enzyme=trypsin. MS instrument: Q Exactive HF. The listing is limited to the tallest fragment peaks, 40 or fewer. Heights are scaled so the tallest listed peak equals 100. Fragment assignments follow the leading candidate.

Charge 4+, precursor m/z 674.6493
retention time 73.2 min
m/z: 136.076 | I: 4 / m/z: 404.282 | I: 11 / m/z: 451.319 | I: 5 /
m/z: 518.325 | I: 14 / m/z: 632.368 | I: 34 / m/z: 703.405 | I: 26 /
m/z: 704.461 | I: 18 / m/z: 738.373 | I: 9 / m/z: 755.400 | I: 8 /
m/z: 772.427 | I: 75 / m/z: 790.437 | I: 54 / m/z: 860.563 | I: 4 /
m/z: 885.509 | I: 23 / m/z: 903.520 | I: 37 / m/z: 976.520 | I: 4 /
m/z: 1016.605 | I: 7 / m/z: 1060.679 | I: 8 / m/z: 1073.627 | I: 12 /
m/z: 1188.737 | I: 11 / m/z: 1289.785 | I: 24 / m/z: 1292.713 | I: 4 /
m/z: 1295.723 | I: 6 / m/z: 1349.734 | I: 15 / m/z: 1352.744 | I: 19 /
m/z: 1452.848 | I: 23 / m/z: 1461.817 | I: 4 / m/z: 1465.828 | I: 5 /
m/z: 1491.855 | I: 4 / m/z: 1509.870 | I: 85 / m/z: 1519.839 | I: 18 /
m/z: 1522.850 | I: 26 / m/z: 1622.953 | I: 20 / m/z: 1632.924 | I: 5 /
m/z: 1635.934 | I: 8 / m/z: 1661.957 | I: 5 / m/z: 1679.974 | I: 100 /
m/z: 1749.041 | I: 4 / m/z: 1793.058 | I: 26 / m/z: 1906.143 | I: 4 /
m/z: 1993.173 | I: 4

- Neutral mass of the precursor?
  2694.568 Da [(m/z − 1.00728) × 4].

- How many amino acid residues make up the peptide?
  It contains 20 residues.

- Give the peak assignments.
  - 1679.974: y13
- 1509.870: y11
- 772.427: b5-H2O
- 790.437: b5
- 903.520: b6
- 632.368: b3
- 1793.058: y14
- 703.405: b4
- 1289.785: y9
- 1452.848: y10
- 885.509: b6-H2O
- 1622.953: y12
- 704.461: y4
- 518.325: b2
- 1073.627: b8
- 1188.737: y8
- 404.282: b1
- 1060.679: y7
- 1016.605: b7
- 1661.957: y13-H2O
- 451.319: y1
- 1906.143: y15
- 1491.855: y11-H2O
- 1993.173: y16
- 860.563: y5
- 136.076: imm Y

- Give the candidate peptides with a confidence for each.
  * [TMTpro]-VNNASLIGLGYTQSLRPGVK[TMTpro] [99%]

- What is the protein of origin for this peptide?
  Non-selective voltage-gated ion channel VDAC3 (Vdac3, Q9R1Z0), residues 237 to 256.

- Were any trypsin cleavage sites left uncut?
  No.